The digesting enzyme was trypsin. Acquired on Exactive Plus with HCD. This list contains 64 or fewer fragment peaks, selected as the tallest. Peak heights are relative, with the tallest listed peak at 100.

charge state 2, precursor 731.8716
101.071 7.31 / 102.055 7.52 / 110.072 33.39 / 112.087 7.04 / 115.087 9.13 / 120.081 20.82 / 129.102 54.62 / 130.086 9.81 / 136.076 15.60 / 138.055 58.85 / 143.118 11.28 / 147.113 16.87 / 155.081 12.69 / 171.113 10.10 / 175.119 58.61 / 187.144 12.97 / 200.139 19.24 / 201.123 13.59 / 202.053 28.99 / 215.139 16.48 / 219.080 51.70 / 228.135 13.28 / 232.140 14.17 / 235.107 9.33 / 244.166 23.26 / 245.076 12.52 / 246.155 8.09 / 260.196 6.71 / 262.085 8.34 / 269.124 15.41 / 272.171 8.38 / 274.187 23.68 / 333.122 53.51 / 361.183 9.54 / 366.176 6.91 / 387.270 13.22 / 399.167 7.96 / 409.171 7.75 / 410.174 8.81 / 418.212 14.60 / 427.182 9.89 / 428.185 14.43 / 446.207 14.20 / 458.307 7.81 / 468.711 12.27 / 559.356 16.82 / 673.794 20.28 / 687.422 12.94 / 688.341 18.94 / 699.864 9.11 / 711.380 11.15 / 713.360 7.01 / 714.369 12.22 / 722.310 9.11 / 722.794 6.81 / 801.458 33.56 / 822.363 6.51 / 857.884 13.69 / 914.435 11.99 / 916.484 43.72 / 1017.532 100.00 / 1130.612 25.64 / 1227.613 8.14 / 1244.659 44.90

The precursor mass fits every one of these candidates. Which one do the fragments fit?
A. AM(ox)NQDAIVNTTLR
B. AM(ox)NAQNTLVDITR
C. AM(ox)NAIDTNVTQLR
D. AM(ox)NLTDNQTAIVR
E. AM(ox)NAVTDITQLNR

(D)

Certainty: 99%
Assigned peaks: y9 = 1017.532; y1 = 175.119; b3 = 333.122; b2 = 219.080; y11 = 1244.659; y8 = 916.484; y7 = 801.458; y10 = 1130.612; y2 = 274.187; internal NL-CO = 200.139; y5 = 559.356; internal LT = 215.139; b3-CH4SO = 269.124; a4 = 418.212; b4 = 446.207; internal NL = 228.135; y3 = 387.270; internal LT-CO = 187.144; b2-CH4SO = 155.081; internal M(ox)N = 262.085; y4 = 458.307; Imm-Q = 101.071; Imm-R-NH3 = 112.087